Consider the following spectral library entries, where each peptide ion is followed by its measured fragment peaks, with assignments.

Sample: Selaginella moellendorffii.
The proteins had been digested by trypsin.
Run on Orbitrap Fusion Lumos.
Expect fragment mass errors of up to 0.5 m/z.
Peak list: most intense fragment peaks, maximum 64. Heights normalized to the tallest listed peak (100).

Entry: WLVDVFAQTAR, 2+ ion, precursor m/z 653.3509
255.16 8
272.25 10 a(2)
300.24 11 b(2)
347.34 11 y(3)
399.31 7 b(3)
475.49 11 y(4)
497.40 7 b(4)-NH3
514.47 15 b(4)
529.56 18
541.54 41
542.40 10
546.54 27 y(5)
585.50 10 a(5)
586.46 8
588.76 7
589.53 7
595.30 10
596.44 8
598.74 13
602.60 12
604.50 7
613.43 29 b(5)
614.57 9 b(5) iso1
620.32 10
626.79 10
627.97 10
629.29 13
630.19 9
631.71 24
635.30 18
636.10 22
637.65 100
638.44 39
640.16 85
641.07 53
642.09 24
643.60 35
644.70 42 p-H2O++
645.72 34
646.67 10
662.44 7
679.79 7
693.54 67 y(6)
694.54 18 y(6) iso1
723.73 12
732.66 11
760.59 13 b(6)
792.62 17 y(7)
793.65 7 y(7) iso1
814.80 7
829.99 10
830.78 26
831.81 11
854.65 8
859.92 11
860.71 9
878.64 9
879.66 7
895.93 12
907.69 58 y(8)
908.67 20 y(8) iso1
959.75 10 b(8)
1006.71 78 y(9)
1007.69 41 y(9) iso1
Assignment confidence: very strong, 99%

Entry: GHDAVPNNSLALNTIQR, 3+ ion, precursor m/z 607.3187
295.03 9
417.38 8
446.99 21 b(9)++
458.44 12
480.39 13 b(5)
492.58 10
494.64 28
503.36 32 b(10)++
506.08 10
516.30 10
522.11 15
526.26 9
532.65 9
539.08 37 b(11)++
544.02 16
567.54 9
575.02 13
576.48 9
580.27 8
581.38 10
585.14 12
587.00 21
588.69 18
589.67 42
590.56 36
591.65 18
593.00 18
593.99 10
595.61 100 b(12)++
596.45 36
597.29 11
598.30 58
599.16 77
614.46 10
631.51 26 y(5)
653.09 14
661.36 18
662.19 13
674.60 12
681.53 8
703.29 10 b(14)++
715.02 19
727.73 10
744.72 16 y(6)
745.84 10 y(6) iso1
751.71 8
759.87 30 b(15)++
760.72 15
780.79 8
795.46 8
798.62 10 y(7)-NH3
803.67 15
805.31 10
814.83 11
815.72 34 y(7)
816.69 12 y(7) iso1
817.64 8
823.72 26 b(16)++
824.66 9
873.63 9
897.70 9
898.71 11
953.71 25
972.76 14
Assignment confidence: very strong, 99%

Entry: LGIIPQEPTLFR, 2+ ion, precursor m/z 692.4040
284.21 7 b(3)
335.19 3
369.38 11 a(4)
370.38 3
397.38 6 b(4)
464.33 3
482.54 2
494.55 23 b(5)
542.70 3
543.66 17
550.81 10 y(9)++
551.45 6
559.67 2
561.36 2
577.45 5
578.53 4
579.41 3
591.87 3
593.00 4
593.84 3
602.02 2
621.38 3
626.73 3
628.67 2
633.55 6 y(5)
634.63 2 y(5) iso1
635.86 4
646.05 3
656.86 2
673.45 2
674.54 10
675.53 4
680.22 3
680.95 3
682.91 10
683.76 7
751.76 4 b(7)
762.51 4 y(6)
763.75 3
805.60 14
806.69 9
807.71 5
823.53 3
824.27 3
880.15 2
887.79 9
889.01 5
890.15 3
890.87 3
902.70 14
903.64 5
918.75 4
920.75 2
931.88 2
987.71 100 y(8)
988.71 42 y(8) iso1
989.73 3
1021.85 6
1022.75 3
1023.83 2
1047.76 5
1048.80 4
1085.97 2
1100.84 4 y(9)
Assignment confidence: very strong, 99%